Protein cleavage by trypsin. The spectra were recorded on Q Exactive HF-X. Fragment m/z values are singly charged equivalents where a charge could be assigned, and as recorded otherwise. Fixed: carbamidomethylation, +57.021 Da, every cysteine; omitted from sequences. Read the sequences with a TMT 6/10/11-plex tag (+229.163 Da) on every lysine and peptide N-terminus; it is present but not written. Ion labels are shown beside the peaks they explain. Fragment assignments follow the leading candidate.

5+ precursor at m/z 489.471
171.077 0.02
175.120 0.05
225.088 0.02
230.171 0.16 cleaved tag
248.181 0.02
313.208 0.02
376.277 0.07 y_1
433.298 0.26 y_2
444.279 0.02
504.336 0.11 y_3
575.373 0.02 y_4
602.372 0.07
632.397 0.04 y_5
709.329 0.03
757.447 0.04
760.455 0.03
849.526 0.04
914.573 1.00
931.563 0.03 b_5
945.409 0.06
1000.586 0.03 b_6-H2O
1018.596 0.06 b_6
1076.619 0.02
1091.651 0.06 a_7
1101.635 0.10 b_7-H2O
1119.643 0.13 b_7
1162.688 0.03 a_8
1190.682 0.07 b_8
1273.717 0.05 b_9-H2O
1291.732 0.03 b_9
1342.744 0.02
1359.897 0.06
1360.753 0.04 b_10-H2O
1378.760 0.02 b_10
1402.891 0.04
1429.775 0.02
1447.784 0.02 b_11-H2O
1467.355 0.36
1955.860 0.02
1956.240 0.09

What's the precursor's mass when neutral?
2442.319 Da, i.e. (m/z − 1.00728) × 5.

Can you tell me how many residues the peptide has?
Its length is 20 residues.

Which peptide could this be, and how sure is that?
1. KEGTGSTATSSSSTAGAAGK [99%]

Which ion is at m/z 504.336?
That peak, m/z 504.336, is y_3: the last 3 residues (AGK), charge 1+.

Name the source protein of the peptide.
Eukaryotic translation initiation factor 3 subunit H (EIF3H, O15372), residues 5 to 24.

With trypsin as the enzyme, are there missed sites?
1, located after K1.